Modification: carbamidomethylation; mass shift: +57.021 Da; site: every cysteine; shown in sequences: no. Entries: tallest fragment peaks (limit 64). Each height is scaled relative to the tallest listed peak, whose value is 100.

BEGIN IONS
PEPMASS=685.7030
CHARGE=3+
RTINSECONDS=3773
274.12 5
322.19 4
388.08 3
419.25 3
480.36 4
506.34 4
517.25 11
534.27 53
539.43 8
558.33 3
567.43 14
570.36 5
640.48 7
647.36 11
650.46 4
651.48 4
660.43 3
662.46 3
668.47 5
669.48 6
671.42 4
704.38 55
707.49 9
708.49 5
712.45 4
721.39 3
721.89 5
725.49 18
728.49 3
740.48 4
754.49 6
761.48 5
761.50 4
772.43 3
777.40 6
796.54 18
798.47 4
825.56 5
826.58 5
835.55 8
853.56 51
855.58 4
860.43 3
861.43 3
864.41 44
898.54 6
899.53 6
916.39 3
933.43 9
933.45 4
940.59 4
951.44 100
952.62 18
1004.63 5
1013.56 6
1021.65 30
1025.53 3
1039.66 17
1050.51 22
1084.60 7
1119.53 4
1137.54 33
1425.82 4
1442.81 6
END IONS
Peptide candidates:
* VLCLQDEIADHTLKMLR [highly likely, 90%]
Formula: C88H151N25O27S2; Explained intensity: 6%; Measured neutral mass: 2054.087 Da
Labelled peaks:
419.25  y3
660.43  y5
721.39  y12^2+
721.89  y12^2+ M+1
761.48  y6
898.54  y7
899.53  y7 M+1
1013.56  y8
1084.60  y9

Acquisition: Digest: trypsin.